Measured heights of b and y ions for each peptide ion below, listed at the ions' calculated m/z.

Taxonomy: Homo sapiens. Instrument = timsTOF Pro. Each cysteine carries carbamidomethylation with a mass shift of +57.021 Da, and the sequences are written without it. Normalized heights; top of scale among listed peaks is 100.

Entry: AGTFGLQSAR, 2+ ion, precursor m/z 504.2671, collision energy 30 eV
230.1135 ... 64 (b3); 333.1881 ... 62 (y3); 461.2467 ... 43 (y4);
574.3307 ... 35 (y5); 631.3522 ... 100 (y6); 778.4206 ... 62 (y7);
879.4683 ... 69 (y8); 936.4897 ... 59 (y9)

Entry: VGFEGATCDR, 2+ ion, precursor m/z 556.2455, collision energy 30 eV
304.1656 ... 21 (b3); 433.2082 ... 19 (b4); 551.2242 ... 24 (y4);
622.2614 ... 28 (y5); 662.3144 ... 26 (b7); 679.2828 ... 100 (y6);
808.3254 ... 55 (y7); 955.3938 ... 22 (y8); 1012.4153 ... 54 (y9)

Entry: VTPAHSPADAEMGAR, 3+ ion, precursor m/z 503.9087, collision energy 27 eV
303.1775 ... 35 (y3); 434.2180 ... 42 (y4); 474.2327 ... 55 (b10(2+));
563.2606 ... 51 (y5); 571.2564 ... 100 (y11(2+)); 606.7750 ... 63 (y12(2+));
634.2977 ... 30 (y6); 655.3013 ... 5 (y13(2+)); 820.3618 ... 50 (y8);
917.4146 ... 34 (y9); 1004.4466 ... 36 (y10)

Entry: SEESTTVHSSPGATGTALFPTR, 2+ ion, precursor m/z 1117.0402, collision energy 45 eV
635.2519 ... 100 (b6); 871.3792 ... 55 (b8); 958.4113 ... 58 (b9);
1091.5844 ... 50 (y11); 1188.6372 ... 18 (y12); 1499.7601 ... 52 (y15)

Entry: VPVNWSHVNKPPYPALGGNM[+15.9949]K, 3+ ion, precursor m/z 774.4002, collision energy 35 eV
580.7921 ... 100 (y11(2+)); 581.3118 ... 46 (b10(2+)); 596.3191 ... 31 (b5);
629.8382 ... 77 (b11(2+)); 701.8610 ... 54 (y13(2+)); 803.4080 ... 43 (y8);
819.9247 ... 63 (y15(2+)); 820.4100 ... 34 (b7); 843.9412 ... 52 (b15(2+));
966.4713 ... 44 (y9); 1013.5018 ... 46 (y18(2+)); 1160.5769 ... 74 (y11);
1161.6163 ... 64 (b10)

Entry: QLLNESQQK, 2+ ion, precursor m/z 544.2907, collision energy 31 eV
275.1714 ... 69 (y2); 403.2299 ... 45 (y3); 490.2620 ... 64 (y4);
598.3195 ... 33 (b5); 619.3046 ... 86 (y5); 733.3475 ... 100 (y6);
846.4316 ... 44 (y7); 959.5156 ... 21 (y8)

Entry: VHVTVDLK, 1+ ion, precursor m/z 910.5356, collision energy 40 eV
237.1346 ... 84 (b2); 536.3191 ... 96 (b5); 651.3461 ... 50 (b6);
674.4083 ... 100 (y6); 764.4301 ... 79 (b7); 811.4672 ... 34 (y7)

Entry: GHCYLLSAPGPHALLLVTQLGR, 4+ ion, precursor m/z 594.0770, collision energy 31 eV
345.2245 ... 89 (y3); 355.1183 ... 54 (b3); 473.2831 ... 6 (y4);
518.1816 ... 49 (b4); 574.3307 ... 100 (y5); 631.2657 ... 64 (b5);
645.8060 ... 48 (b12(2+)); 659.4037 ... 63 (y12(2+)); 673.3992 ... 32 (y6);
681.3246 ... 44 (b13(2+)); 736.4408 ... 49 (y14(2+)); 737.8666 ... 66 (b14(2+));
744.3497 ... 48 (b6); 786.4832 ... 43 (y7); 794.4087 ... 57 (b15(2+));
815.4754 ... 48 (y16(2+)); 831.3818 ... 51 (b7); 899.5673 ... 46 (y8);
900.4849 ... 42 (b17(2+)); 902.4189 ... 88 (b8); 1012.6514 ... 52 (y9);
1083.6885 ... 38 (y10)